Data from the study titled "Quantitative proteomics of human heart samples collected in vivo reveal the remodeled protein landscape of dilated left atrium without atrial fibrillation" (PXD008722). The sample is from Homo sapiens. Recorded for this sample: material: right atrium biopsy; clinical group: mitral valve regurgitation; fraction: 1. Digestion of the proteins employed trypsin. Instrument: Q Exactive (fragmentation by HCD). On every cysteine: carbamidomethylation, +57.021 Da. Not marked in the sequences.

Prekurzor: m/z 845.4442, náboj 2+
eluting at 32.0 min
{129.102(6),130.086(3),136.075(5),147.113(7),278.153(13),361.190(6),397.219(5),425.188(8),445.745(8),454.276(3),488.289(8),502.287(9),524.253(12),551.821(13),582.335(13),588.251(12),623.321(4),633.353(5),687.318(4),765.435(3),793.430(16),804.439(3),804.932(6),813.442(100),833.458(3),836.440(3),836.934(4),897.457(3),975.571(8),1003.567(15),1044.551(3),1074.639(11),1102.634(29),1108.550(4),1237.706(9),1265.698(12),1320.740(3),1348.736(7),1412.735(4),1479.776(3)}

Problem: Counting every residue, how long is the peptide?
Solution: The peptide is 14 residues long.

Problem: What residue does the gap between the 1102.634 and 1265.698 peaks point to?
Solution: The peaks are 163.064 apart, matching tyrosine (Y) with residue mass 163.063.

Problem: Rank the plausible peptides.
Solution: RTPVQPNPIVYM[Oxidation]MK
P(correct): 0.99

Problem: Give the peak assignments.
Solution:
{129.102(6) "y1-18",130.086(3) "y1-17",136.075(5) "immonium Y",147.113(7) "y1",278.153(13) "y2",361.190(6) "y3-64",397.219(5) "b7^2",425.188(8) "y3",445.745(8) "b8^2",454.276(3) "b4",488.289(8) "?",502.287(9) "b9^2",524.253(12) "y4-64",551.821(13) "b10^2",582.335(13) "b5",588.251(12) "y4",623.321(4) "y5-64",633.353(5) "b11^2",687.318(4) "y5",765.435(3) "a7",793.430(16) "b7",804.439(3) "?",804.932(6) "?",813.442(100) "parent-64^2",833.458(3) "y7-64",836.440(3) "parent-18^2",836.934(4) "parent-17^2",897.457(3) "y7",975.571(8) "a9",1003.567(15) "b9",1044.551(3) "y9-64",1074.639(11) "a10",1102.634(29) "b10",1108.550(4) "y9",1237.706(9) "a11",1265.698(12) "b11",1320.740(3) "?",1348.736(7) "b12-64",1412.735(4) "b12",1479.776(3) "b13-64"}

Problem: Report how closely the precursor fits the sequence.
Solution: Calc. m/z 845.4444, error -0.2 ppm.

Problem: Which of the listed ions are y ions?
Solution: y1, y2, y3, y4, y5, y7 and y9.

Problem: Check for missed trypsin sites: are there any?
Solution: 1; cleavage was missed after R1.

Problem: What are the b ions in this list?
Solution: b4, b5, b7, b8, b9, b10, b11 and b12.